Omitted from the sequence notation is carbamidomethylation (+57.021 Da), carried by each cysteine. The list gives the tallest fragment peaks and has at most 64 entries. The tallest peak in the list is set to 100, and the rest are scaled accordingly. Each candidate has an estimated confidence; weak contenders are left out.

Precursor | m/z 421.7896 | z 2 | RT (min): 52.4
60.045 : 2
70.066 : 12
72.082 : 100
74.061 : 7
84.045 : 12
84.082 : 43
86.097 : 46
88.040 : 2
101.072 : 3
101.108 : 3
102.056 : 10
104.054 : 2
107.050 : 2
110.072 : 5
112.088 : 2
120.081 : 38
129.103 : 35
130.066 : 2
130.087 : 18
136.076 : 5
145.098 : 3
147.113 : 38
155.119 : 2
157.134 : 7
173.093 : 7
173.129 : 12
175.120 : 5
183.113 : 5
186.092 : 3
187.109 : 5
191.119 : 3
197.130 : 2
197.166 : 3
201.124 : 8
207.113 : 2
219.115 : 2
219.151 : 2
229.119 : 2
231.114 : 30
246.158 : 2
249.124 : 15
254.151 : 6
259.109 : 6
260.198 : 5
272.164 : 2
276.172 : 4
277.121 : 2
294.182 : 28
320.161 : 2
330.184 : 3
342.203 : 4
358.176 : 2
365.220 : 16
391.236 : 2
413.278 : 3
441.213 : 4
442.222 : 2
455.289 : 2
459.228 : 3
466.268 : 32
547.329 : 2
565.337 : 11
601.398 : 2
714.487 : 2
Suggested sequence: LDLLKLK
Match confidence: 45%
Not ruled out: DLIKILK, 15%
Measured neutral mass: 841.565 Da
Explained peaks (top candidate): {"imm L/I": 86.097, "imm K-NH3": 84.082, "y1": 147.113, "y1-H2O": 129.103, "y1-NH3": 130.087, "a2": 201.124, "y2": 260.198, "b3": 342.203, "imm K": 101.108, "prec-NH3++": 413.278, "b2": 229.119, "imm D": 88.040, "b4": 455.289}

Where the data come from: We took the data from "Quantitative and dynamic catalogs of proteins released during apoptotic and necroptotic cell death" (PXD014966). Sampled organism(s): Homo sapiens. Conditions of this sample: time: 7 h; method: label-free. Digestion enzyme: trypsin. The fragmentation method was HCD.